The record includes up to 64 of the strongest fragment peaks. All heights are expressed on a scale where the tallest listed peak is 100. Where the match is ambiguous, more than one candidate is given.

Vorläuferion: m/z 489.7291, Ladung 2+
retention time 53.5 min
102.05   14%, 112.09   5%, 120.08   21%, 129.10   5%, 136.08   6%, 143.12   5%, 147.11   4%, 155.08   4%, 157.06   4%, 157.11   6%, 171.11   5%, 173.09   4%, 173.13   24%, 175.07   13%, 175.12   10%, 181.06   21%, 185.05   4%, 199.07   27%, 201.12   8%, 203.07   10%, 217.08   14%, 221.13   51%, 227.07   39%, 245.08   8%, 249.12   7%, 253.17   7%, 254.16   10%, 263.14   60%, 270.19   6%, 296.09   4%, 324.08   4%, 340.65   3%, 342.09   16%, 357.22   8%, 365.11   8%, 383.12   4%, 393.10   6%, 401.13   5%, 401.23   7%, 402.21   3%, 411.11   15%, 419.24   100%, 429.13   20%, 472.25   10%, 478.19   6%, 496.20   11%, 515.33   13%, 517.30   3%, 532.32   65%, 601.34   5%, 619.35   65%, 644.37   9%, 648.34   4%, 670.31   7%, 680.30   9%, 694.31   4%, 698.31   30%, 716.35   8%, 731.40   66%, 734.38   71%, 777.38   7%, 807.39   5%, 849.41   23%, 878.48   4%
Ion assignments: 102.05 (a1) | 112.09 (imm R-NH3) | 120.08 (imm F) | 173.13 (SI-CO internal) | 175.07 (DS-CO internal) | 185.05 (DS-H2O internal) | 201.12 (SI internal) | 203.07 (DS internal) | 217.08 (a2) | 227.07 (b2-H2O) | 245.08 (b2) | 254.16 (RP internal) | 263.14 (y2) | 270.19 (IR internal) | 342.09 (b3-H2O) | 357.22 (SIR internal) | 401.23 (y3-H2O) | 402.21 (y3-NH3) | 419.24 (y3) | 429.13 (b4-H2O) | 472.25 (DSIR internal) | 532.32 (y4) | 601.34 (y5-H2O) | 619.35 (y5) | 698.31 (b6-H2O) | 734.38 (y6) | 849.41 (y7)
Best hit: EDDSIRPF, 99%
Mods: none; Calculated monoisotopic mass: 977.4454 Da; Precursor mass error: -1.8 ppm; Share of listed intensity explained: 64%; Bonds covered: 6 of 7; Protein match: Epoxide hydrolase 1 (EPHX1, P07099); Location: 44-51; Organism: Homo sapiens; Termini: one end was not made by the enzyme

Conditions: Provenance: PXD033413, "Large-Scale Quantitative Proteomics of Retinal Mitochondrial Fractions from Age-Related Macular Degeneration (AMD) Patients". Source species: Homo sapiens. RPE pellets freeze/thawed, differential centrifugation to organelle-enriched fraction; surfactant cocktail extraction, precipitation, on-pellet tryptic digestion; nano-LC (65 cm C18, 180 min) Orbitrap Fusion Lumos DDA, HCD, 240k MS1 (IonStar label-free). Sample details: material: retinal pigment epithelium, organelle-enriched fraction; clinical group: early AMD (Minnesota Grading System stage 2). Digestion protease: trypsin. Instrument = Orbitrap Fusion Lumos.